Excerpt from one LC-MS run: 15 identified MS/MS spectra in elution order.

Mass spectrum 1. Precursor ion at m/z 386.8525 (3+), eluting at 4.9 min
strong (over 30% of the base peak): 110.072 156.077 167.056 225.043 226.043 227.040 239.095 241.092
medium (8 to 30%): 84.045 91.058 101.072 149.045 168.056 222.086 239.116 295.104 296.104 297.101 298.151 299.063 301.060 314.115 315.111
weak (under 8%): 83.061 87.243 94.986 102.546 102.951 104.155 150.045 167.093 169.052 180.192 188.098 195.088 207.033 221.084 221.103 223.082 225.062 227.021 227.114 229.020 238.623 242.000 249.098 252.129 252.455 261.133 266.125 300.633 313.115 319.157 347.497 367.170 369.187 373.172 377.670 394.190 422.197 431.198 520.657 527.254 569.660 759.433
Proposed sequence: THQHQGTAAAH
Estimated probability: 99%
Modified residues: none
Precursor mass error: +2.6 ppm
Share of listed intensity explained: 24%
Cleavages seen: 7 of 10
Precursor neutral mass: 1157.536 Da
Matched peaks: 156.077 = y1, 227.114 = y2, 298.151 = y3, 369.187 = y4, 527.254 = y6, 239.116 = b2, 367.170 = b3, 431.198 = b8(2+), 319.157 = y7-H2O(2+), 221.103 = b2-H2O, 422.197 = b8-H2O(2+), 84.045 = immonium Q-NH3, 101.072 = immonium Q, 110.072 = immonium H

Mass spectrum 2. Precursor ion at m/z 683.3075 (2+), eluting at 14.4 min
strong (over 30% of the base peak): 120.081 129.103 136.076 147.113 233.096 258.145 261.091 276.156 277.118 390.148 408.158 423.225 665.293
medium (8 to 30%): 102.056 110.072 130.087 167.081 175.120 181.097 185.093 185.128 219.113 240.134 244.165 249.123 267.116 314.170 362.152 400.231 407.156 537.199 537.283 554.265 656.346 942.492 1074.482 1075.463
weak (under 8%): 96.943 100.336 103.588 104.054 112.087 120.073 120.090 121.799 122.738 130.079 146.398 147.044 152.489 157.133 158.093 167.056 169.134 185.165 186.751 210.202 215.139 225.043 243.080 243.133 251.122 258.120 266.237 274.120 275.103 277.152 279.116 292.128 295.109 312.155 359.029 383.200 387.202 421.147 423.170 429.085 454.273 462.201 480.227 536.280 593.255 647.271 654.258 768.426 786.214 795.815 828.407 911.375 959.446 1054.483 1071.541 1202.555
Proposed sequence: YQDMYQHPQR
Estimated probability: 99%
Modified residues: none
Precursor mass error: +5.3 ppm
Share of listed intensity explained: 16%
Cleavages seen: 7 of 9
Precursor neutral mass: 1364.600 Da
Matched peaks: 175.120 = y1, 400.231 = y3, 537.283 = y4, 828.407 = y6, 959.446 = y7, 480.227 = y7(2+), 1074.482 = y8, 1202.555 = y9, 292.128 = b2, 407.156 = b3, 158.093 = y1-NH3, 383.200 = y3-NH3, 593.255 = y9-NH3(2+), 274.120 = b2-H2O, 275.103 = b2-NH3, 104.054 = immonium M, 110.072 = immonium H, 112.087 = immonium R-NH3, 136.076 = immonium Y

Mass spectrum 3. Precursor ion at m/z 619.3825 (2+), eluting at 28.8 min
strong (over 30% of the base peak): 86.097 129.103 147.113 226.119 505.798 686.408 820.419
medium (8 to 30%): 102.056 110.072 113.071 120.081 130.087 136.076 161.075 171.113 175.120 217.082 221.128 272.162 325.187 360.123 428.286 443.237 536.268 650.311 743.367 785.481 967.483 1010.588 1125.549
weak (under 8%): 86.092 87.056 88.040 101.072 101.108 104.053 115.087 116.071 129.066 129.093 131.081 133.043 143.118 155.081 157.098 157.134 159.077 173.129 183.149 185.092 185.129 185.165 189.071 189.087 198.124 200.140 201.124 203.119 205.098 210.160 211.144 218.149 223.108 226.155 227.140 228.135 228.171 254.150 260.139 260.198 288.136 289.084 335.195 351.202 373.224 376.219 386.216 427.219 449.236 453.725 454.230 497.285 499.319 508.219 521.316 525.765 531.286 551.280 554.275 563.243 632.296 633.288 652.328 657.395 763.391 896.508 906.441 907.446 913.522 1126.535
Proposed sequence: KVPQVPETVLK
Estimated probability: 99%
Modified residues: none
Precursor mass error: +5.1 ppm
Share of listed intensity explained: 41%
Cleavages seen: 5 of 10
Precursor neutral mass: 1236.750 Da
Matched peaks: 147.113 = y1, 260.198 = y2, 686.408 = y6, 785.481 = y7, 1010.588 = y9, 505.798 = y9(2+), 228.171 = b2, 129.103 = y1-H2O, 130.087 = y1-NH3, 335.195 = y6-NH3(2+), 896.508 = y8-NH3, 497.285 = y9-NH3(2+), 210.160 = b2-H2O, 211.144 = b2-NH3, 101.108 = a1, 325.187 = internal VPQ, 427.219 = internal VPET, 454.230 = internal QVPE, 551.280 = internal PQVPE, 652.328 = internal PQVPET, 86.097 = immonium L/I, 101.072 = immonium Q, 102.056 = immonium E

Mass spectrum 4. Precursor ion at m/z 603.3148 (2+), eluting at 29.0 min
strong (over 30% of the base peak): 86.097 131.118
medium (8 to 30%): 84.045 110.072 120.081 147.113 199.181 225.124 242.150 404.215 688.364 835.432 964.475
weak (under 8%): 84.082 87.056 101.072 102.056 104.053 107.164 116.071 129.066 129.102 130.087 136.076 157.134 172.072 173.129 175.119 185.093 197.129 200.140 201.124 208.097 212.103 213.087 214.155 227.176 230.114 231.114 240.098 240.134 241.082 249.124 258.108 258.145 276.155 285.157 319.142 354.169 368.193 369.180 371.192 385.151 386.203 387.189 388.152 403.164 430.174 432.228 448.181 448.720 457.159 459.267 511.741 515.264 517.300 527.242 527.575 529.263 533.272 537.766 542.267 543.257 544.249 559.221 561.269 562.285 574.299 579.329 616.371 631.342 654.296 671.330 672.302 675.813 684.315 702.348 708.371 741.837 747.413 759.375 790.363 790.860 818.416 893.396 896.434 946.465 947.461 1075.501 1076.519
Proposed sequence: LQEFGNIQEK
Estimated probability: 99%
Modified residues: none
Precursor mass error: +5.2 ppm
Share of listed intensity explained: 66%
Cleavages seen: 8 of 9
Precursor neutral mass: 1204.615 Da
Matched peaks: 147.113 = y1, 276.155 = y2, 404.215 = y3, 517.300 = y4, 631.342 = y5, 688.364 = y6, 835.432 = y7, 964.475 = y8, 242.150 = b2, 371.192 = b3, 129.102 = y1-H2O, 130.087 = y1-NH3, 258.145 = y2-H2O, 386.203 = y3-H2O, 387.189 = y3-NH3, 946.465 = y8-H2O, 1075.501 = y9-NH3, 537.766 = y9-H2O(2+), 225.124 = b2-NH3, 354.169 = b3-NH3, 672.302 = b6-NH3, 214.155 = a2, 172.072 = internal GN, 230.114 = internal QE-CO, 240.098 = internal QE-H2O, 258.108 = internal QE, 285.157 = internal GNI, 319.142 = internal FGN, 432.228 = internal FGNI, 448.181 = internal EFGN, 84.045 = immonium E-H2O, 84.082 = immonium K-NH3, 86.097 = immonium L/I, 87.056 = immonium N, 101.072 = immonium Q, 102.056 = immonium E, 120.081 = immonium F, 947.461 = y8-H2O M+1
Probable co-eluting peptide: LIPDEDGGIHGQDGNIR [z=3] - 175.119 = y1, 227.176 = b2, 459.267 = y4, 574.299 = y5, 759.375 = y7, 896.434 = y8

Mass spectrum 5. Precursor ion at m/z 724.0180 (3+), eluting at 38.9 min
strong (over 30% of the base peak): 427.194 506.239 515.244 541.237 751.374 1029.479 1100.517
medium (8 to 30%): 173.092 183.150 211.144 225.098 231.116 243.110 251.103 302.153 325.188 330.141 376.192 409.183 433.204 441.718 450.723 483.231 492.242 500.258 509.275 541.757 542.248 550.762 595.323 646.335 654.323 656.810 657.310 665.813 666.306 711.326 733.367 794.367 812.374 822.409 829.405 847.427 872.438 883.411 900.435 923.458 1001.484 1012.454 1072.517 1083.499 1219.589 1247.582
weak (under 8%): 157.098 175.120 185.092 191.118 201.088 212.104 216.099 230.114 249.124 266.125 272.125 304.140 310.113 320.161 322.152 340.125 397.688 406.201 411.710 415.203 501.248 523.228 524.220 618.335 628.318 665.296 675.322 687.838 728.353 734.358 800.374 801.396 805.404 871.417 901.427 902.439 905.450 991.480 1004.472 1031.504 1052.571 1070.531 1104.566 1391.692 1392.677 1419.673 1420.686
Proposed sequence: QTNRPMTAEAFTAPINPSHS
Estimated probability: 99%
Modified residues: none
Precursor mass error: +2.2 ppm
Share of listed intensity explained: 78%
Cleavages seen: 15 of 19
Precursor neutral mass: 2169.032 Da
Matched peaks: 243.110 = y2, 330.141 = y3, 427.194 = y4, 541.237 = y5, 654.323 = y6, 751.374 = y7, 376.192 = y7(2+), 822.409 = y8, 411.710 = y8(2+), 923.458 = y9, 1070.531 = y10, 230.114 = b2, 500.258 = b4, 728.353 = b6, 829.405 = b7, 415.203 = b7(2+), 900.435 = b8, 450.723 = b8(2+), 1029.479 = b9, 515.244 = b9(2+), 1100.517 = b10, 550.762 = b10(2+), 1247.582 = b11, 1419.673 = b13, 225.098 = y2-H2O, 409.183 = y4-H2O, 523.228 = y5-H2O, 733.367 = y7-H2O, 905.450 = y9-H2O, 212.104 = b2-H2O, 483.231 = b4-NH3, 711.326 = b6-NH3, 812.374 = b7-NH3, 406.201 = b7-H2O(2+), 883.411 = b8-NH3, 441.718 = b8-H2O(2+), 1012.454 = b9-NH3, 506.239 = b9-H2O(2+), 1083.499 = b10-NH3, 541.757 = b10-H2O(2+), 542.248 = b10-NH3(2+), 665.813 = b12-H2O(2+), 666.306 = b12-NH3(2+), 872.438 = a8, 1001.484 = a9, 1072.517 = a10, 1219.589 = a11, 157.098 = internal PS-CO, 173.092 = internal TA, 183.150 = internal PI-CO, 185.092 = internal PS, 201.088 = internal AE, 211.144 = internal PI, 216.099 = internal TN, 249.124 = internal FT, 272.125 = internal AEA, 302.153 = internal AFT-H2O, 304.140 = internal PSH-H2O, 320.161 = internal AFT, 322.152 = internal PSH, 325.188 = internal PIN, 509.275 = internal PINPS, 646.335 = internal PINPSH, 1420.686 = b13 M+1

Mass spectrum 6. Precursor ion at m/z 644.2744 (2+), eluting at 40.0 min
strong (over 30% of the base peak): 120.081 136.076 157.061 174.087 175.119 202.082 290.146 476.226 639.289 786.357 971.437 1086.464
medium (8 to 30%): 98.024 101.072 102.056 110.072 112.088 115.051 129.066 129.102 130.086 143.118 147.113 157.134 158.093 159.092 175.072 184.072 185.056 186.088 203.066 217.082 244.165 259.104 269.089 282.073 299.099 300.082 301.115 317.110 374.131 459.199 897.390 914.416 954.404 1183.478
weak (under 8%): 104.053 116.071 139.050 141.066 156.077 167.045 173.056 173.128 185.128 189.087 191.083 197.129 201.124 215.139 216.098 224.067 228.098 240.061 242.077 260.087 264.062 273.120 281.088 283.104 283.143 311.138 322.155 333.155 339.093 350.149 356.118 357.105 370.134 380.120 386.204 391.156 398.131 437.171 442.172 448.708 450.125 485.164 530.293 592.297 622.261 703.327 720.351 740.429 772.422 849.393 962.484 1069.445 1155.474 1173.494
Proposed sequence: NSDGQFYWDR
Estimated probability: 99%
Modified residues: none
Precursor mass error: +2.0 ppm
Share of listed intensity explained: 68%
Cleavages seen: 9 of 9
Precursor neutral mass: 1286.534 Da
Matched peaks: 175.119 = y1, 290.146 = y2, 476.226 = y3, 639.289 = y4, 786.357 = y5, 914.416 = y6, 971.437 = y7, 1086.464 = y8, 1173.494 = y9, 202.082 = b2, 317.110 = b3, 374.131 = b4, 158.093 = y1-NH3, 273.120 = y2-NH3, 459.199 = y3-NH3, 622.261 = y4-NH3, 897.390 = y6-NH3, 448.708 = y6-H2O(2+), 954.404 = y7-NH3, 1069.445 = y8-NH3, 184.072 = b2-H2O, 185.056 = b2-NH3, 299.099 = b3-H2O, 300.082 = b3-NH3, 356.118 = b4-H2O, 357.105 = b4-NH3, 485.164 = b5-NH3, 174.087 = a2, 173.056 = internal DG, 175.072 = internal SD-CO, 186.088 = internal GQ, 203.066 = internal SD, 242.077 = internal SDG-H2O, 260.087 = internal SDG, 283.143 = internal FY-CO, 301.115 = internal DGQ, 311.138 = internal FY, 322.155 = internal YW-CO, 333.155 = internal GQF, 350.149 = internal YW, 101.072 = immonium Q, 112.088 = immonium R-NH3, 120.081 = immonium F, 136.076 = immonium Y, 159.092 = immonium W
Probable co-eluting peptide: KSEITVNAQLEQSTEQK [z=3] - 147.113 = y1, 592.297 = y5, 720.351 = y6, 772.422 = b7, 849.393 = y7, 962.484 = y8

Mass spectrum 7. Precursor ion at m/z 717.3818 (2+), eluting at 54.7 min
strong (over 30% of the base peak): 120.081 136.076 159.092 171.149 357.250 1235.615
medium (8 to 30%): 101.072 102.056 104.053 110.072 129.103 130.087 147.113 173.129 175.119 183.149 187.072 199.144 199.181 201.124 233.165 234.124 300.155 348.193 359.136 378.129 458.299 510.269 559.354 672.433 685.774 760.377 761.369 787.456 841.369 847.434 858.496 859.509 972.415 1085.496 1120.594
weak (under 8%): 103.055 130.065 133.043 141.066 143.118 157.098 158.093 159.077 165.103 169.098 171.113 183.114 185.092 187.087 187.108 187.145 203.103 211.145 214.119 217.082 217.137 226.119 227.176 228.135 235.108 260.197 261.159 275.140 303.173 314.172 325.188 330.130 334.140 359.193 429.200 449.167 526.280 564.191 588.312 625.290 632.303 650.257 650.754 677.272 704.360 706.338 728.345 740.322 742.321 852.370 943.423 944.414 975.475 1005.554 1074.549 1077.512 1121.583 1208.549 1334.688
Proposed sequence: VVDDFADITTPLK
Estimated probability: 99%
Modified residues: none
Precursor mass error: +2.8 ppm
Share of listed intensity explained: 42%
Cleavages seen: 11 of 12
Precursor neutral mass: 1432.749 Da
Matched peaks: 147.113 = y1, 260.197 = y2, 357.250 = y3, 458.299 = y4, 672.433 = y6, 787.456 = y7, 858.496 = y8, 1005.554 = y9, 1120.594 = y10, 1235.615 = y11, 1334.688 = y12, 199.144 = b2, 314.172 = b3, 429.200 = b4, 1077.512 = b10, 129.103 = y1-H2O, 130.087 = y1-NH3, 171.149 = a2, 300.155 = internal ADI, 330.130 = internal VDD, 334.140 = internal DFA, 378.129 = internal DDF, 449.167 = internal DDFA, 120.081 = immonium F

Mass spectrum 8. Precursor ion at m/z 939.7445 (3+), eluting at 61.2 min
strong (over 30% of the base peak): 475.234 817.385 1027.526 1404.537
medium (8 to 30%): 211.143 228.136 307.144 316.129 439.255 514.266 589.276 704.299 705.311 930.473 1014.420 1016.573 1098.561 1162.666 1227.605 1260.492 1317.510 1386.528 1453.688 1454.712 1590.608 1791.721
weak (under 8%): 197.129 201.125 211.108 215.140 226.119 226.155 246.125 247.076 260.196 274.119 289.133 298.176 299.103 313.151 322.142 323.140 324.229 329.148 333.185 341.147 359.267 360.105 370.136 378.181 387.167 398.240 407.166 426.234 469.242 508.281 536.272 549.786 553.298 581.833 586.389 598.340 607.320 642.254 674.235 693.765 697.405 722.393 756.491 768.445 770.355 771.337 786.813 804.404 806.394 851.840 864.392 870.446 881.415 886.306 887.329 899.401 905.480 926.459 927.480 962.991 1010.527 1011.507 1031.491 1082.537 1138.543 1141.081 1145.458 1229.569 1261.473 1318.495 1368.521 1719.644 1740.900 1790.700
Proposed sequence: KPQDWDEDMDGSWEAPLIDNPAC(cam)K
Estimated probability: 99%
Modified residues: carbamidomethylation on C23
Precursor mass error: +2.1 ppm
Share of listed intensity explained: 64%
Cleavages seen: 19 of 23
Precursor neutral mass: 2816.212 Da
Matched peaks: 307.144 = y2, 378.181 = y3, 475.234 = y4, 589.276 = y5, 704.299 = y6, 817.385 = y7, 930.473 = y8, 1027.526 = y9, 514.266 = y9(2+), 1098.561 = y10, 549.786 = y10(2+), 1227.605 = y11, 226.155 = b2, 469.242 = b4, 770.355 = b6, 899.401 = b7, 1014.420 = b8, 1145.458 = b9, 1260.492 = b10, 1317.510 = b11, 1404.537 = b12, 1590.608 = b13, 1719.644 = b14, 1790.700 = b15, 289.133 = y2-H2O, 226.119 = b4-H2O(2+), 1386.528 = b12-H2O, 693.765 = b12-H2O(2+), 786.813 = b13-H2O(2+), 211.143 = internal PL, 246.125 = internal SW-CO, 247.076 = internal DM, 274.119 = internal SW, 316.129 = internal WE, 324.229 = internal PLI, 341.147 = internal PQD, 360.105 = internal DED, 387.167 = internal WEA, 439.255 = internal PLID, 553.298 = internal PLIDN, 642.254 = internal PQDWD
Probable co-eluting peptide: LTTGYVQEAIENNGYPGHDGIVQVLK [z=3] - 215.140 = b2, 260.196 = y2, 359.267 = y3, 536.272 = b5, 586.389 = y5, 1162.666 = y11

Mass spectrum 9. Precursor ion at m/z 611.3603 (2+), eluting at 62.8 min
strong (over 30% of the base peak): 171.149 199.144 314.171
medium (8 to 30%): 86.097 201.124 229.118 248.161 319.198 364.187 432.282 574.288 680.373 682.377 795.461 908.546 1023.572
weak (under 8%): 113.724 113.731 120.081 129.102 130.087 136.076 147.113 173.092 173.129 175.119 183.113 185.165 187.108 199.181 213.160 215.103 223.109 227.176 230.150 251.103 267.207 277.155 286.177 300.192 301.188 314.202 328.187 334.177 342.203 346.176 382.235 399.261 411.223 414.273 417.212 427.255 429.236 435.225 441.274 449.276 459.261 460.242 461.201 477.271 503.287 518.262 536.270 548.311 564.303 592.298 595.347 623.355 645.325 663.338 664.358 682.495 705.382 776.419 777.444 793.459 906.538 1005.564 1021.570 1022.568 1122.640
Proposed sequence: VVDLISYIATK
Estimated probability: 99%
Modified residues: none
Precursor mass error: +3.6 ppm
Share of listed intensity explained: 83%
Cleavages seen: 10 of 10
Precursor neutral mass: 1220.706 Da
Matched peaks: 147.113 = y1, 248.161 = y2, 319.198 = y3, 432.282 = y4, 595.347 = y5, 682.377 = y6, 795.461 = y7, 908.546 = y8, 1023.572 = y9, 1122.640 = y10, 199.144 = b2, 314.171 = b3, 427.255 = b4, 129.102 = y1-H2O, 130.087 = y1-NH3, 230.150 = y2-H2O, 301.188 = y3-H2O, 414.273 = y4-H2O, 777.444 = y7-H2O, 1005.564 = y9-H2O, 503.287 = y9-H2O(2+), 171.149 = a2, 286.177 = a3, 399.261 = a4, 173.092 = internal AT, 173.129 = internal IS-CO, 183.113 = internal IS-H2O, 187.108 = internal VD-CO, 199.181 = internal LI-CO, 201.124 = internal IS, 215.103 = internal VD, 223.109 = internal SY-CO, 227.176 = internal LI, 229.118 = internal DL, 251.103 = internal SY, 277.155 = internal YI, 328.187 = internal VDL, 342.203 = internal DLI, 346.176 = internal ISY-H2O, 364.187 = internal ISY, 429.236 = internal DLIS, 435.225 = internal SYIA, 441.274 = internal VDLI, 477.271 = internal LISY, 86.097 = immonium L/I, 136.076 = immonium Y

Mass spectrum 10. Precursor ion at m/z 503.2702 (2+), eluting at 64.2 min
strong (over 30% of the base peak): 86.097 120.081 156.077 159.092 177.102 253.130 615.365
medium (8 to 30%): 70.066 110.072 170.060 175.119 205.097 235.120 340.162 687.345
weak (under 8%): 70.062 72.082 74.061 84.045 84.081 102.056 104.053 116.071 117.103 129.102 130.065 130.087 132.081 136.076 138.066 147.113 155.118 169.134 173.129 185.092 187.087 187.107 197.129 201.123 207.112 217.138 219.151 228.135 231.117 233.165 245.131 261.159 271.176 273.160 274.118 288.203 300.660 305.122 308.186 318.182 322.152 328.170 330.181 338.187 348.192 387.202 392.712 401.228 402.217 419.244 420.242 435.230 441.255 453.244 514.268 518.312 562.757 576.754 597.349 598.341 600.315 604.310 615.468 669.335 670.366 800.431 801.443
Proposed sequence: GFWPVMLR
Estimated probability: 99%
Modified residues: none
Precursor mass error: -0.7 ppm
Share of listed intensity explained: 66%
Cleavages seen: 6 of 7
Precursor neutral mass: 1004.526 Da
Matched peaks: 175.119 = y1, 288.203 = y2, 419.244 = y3, 518.312 = y4, 615.365 = y5, 308.186 = y5(2+), 801.443 = y6, 401.228 = y6(2+), 205.097 = b2, 271.176 = y2-NH3, 402.217 = y3-NH3, 598.341 = y5-NH3, 392.712 = y6-NH3(2+), 187.087 = b2-H2O, 177.102 = a2, 169.134 = internal PV-CO, 197.129 = internal PV, 217.138 = internal ML-CO, 231.117 = internal VM, 245.131 = internal ML, 328.170 = internal PVM, 441.255 = internal PVML, 70.066 = immonium P, 72.082 = immonium V, 86.097 = immonium L/I, 104.053 = immonium M, 120.081 = immonium F, 159.092 = immonium W

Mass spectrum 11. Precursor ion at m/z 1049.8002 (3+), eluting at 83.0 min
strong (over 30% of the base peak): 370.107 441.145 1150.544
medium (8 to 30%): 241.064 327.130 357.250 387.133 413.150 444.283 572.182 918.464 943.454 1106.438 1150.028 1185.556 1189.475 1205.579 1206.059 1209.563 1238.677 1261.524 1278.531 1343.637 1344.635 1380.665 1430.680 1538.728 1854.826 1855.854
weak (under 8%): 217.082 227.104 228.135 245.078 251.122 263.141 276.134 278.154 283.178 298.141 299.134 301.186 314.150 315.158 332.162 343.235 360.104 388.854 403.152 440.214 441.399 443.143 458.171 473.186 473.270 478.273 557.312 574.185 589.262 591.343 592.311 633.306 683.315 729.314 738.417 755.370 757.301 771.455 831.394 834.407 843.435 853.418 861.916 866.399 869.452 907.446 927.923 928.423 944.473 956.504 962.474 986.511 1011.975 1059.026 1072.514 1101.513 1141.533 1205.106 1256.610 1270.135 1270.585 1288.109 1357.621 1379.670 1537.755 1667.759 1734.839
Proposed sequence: DEDIFHSFDTAPDNLSSADNSMFFSPLK
Estimated probability: 99%
Modified residues: none
Precursor mass error: -0.9 ppm
Share of listed intensity explained: 19%
Cleavages seen: 16 of 27
Precursor neutral mass: 3146.379 Da
Matched peaks: 357.250 = y3, 444.283 = y4, 591.343 = y5, 738.417 = y6, 869.452 = y7, 956.504 = y8, 1185.556 = y10, 1256.610 = y11, 1343.637 = y12, 1430.680 = y13, 245.078 = b2, 360.104 = b3, 473.186 = b4, 757.301 = b6, 1106.438 = b9, 1278.531 = b11, 1189.475 = b10-H2O, 217.082 = a2, 1344.635 = y12 M+1

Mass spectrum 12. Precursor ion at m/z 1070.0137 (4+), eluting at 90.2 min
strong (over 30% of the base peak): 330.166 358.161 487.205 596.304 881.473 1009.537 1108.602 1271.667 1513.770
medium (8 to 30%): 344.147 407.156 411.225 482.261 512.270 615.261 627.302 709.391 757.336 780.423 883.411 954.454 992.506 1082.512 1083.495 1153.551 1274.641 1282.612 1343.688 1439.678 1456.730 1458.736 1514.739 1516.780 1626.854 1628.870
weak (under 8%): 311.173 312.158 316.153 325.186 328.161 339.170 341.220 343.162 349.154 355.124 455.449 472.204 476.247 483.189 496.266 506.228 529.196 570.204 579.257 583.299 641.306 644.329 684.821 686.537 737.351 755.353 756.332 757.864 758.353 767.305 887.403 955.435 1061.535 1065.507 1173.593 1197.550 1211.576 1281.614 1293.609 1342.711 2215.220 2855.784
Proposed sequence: (ac)-TDVEQPVSVEDQQAQAQSYYDQVLGNAYVQTAINAYTK
Estimated probability: 90%
Modified residues: acetylation on the N-terminus
Precursor mass error: +4.0 ppm
Share of listed intensity explained: 67%
Cleavages seen: 16 of 37
Precursor neutral mass: 4276.026 Da
Matched peaks: 411.225 = y3, 482.261 = y4, 596.304 = y5, 709.391 = y6, 780.423 = y7, 881.473 = y8, 1009.537 = y9, 1108.602 = y10, 1271.667 = y11, 1342.711 = y12, 1456.730 = y13, 1513.770 = y14, 1626.854 = y15, 358.161 = b3, 487.205 = b4, 615.261 = b5, 992.506 = y9-NH3, 496.266 = y9-H2O(2+), 1282.612 = y23-NH3(2+), 330.166 = a3, 1065.507 = precursor-H2O(4+), 316.153 = internal SVE, 325.186 = internal QPV, 328.161 = internal QQA, 341.220 = internal QVL, 343.162 = internal DQV, 344.147 = internal DVE, 349.154 = internal NAY, 407.156 = internal YDQ, 472.204 = internal DVEQ, 506.228 = internal YDQV, 512.270 = internal PVSVE, 529.196 = internal SYYD, 627.302 = internal PVSVED

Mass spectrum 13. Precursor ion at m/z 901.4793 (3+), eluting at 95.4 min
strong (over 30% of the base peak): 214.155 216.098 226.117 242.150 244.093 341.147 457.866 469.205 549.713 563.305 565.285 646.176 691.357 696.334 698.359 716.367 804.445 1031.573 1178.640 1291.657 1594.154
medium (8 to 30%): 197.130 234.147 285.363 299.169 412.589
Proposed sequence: QIMTLEPQDQLNIFNLLQSELSK
Estimated probability: 90%
Modified residues: none
Precursor mass error: +6.1 ppm
Share of listed intensity explained: 74%
Cleavages seen: 8 of 22
Precursor neutral mass: 2701.416 Da
Matched peaks: 234.147 = y2, 563.305 = y5, 691.357 = y6, 804.445 = y7, 1031.573 = y9, 1178.640 = y10, 242.150 = b2, 716.367 = b6, 698.359 = b6-H2O, 214.155 = a2, 216.098 = internal QS, 226.117 = internal PQ, 244.093 = internal QD, 341.147 = internal PQD, 469.205 = internal PQDQ, 696.334 = internal PQDQLN

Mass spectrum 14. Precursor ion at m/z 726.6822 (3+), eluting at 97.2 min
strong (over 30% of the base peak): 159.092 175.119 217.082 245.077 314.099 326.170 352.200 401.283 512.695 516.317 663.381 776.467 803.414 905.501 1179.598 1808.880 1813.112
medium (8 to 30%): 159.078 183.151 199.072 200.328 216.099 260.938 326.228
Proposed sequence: DESVEDPIDSWEIFDLIR
Estimated probability: 90%
Modified residues: none
Precursor mass error: +3.8 ppm
Share of listed intensity explained: 66%
Cleavages seen: 7 of 17
Precursor neutral mass: 2177.025 Da
Matched peaks: 175.119 = y1, 401.283 = y3, 516.317 = y4, 663.381 = y5, 776.467 = y6, 905.501 = y7, 245.077 = b2, 314.099 = b3-H2O, 217.082 = a2, 326.170 = internal DPI, 159.092 = immonium W

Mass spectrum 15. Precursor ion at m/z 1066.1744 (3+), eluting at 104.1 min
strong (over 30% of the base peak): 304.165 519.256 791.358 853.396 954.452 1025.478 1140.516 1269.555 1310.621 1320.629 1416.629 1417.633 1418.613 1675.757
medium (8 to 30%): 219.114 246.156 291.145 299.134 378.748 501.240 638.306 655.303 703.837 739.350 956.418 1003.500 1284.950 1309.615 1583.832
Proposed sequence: GFVAGSPSNTYIDIVSTAFEDATNTMNFAR
Estimated probability: 90%
Modified residues: none
Precursor mass error: +6.1 ppm
Share of listed intensity explained: 71%
Cleavages seen: 13 of 29
Precursor neutral mass: 3195.501 Da
Matched peaks: 246.156 = y2, 638.306 = y5, 739.350 = y6, 853.396 = y7, 954.452 = y8, 1025.478 = y9, 1140.516 = y10, 1269.555 = y11, 1416.629 = y12, 1675.757 = y15, 304.165 = b3, 519.256 = b6, 1309.615 = b13, 501.240 = b6-H2O, 219.114 = internal AF, 299.134 = internal PSN, 1310.621 = b13 M+1, 1417.633 = y12 M+1

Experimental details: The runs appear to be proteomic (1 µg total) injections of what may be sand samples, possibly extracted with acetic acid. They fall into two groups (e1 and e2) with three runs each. The proteins were cleaved with trypsin. The data were collected using HCD fragmentation.